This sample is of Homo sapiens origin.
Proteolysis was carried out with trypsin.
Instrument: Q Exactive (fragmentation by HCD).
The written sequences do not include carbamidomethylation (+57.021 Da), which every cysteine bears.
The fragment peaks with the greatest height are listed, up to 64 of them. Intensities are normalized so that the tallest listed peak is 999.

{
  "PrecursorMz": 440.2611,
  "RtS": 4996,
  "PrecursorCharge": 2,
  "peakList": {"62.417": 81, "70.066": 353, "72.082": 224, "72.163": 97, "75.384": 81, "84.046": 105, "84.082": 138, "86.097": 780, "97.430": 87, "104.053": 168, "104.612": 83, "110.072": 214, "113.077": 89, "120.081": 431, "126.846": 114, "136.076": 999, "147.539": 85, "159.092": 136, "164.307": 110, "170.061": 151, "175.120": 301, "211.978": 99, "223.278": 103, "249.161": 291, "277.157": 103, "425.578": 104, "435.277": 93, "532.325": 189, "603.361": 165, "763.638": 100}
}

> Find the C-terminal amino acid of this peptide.
R = arginine.

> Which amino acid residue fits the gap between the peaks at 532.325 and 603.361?
Gap of 71.036 observed, consistent with residue mass 71.037 for alanine (A).

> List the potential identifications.
YLAPFLR (95%)

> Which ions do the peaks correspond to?
imm. Y	136.076
imm. L/I	86.097
imm. F	120.081
imm. P	70.066
y1	175.120
a2	249.161
y4	532.325
y5	603.361
b2	277.157
y3	435.277

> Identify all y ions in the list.
y1, y3, y4 and y5.

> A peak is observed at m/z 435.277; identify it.
The signal at m/z 435.277 corresponds to y3, namely the last 3 residues (FLR), charge 1+.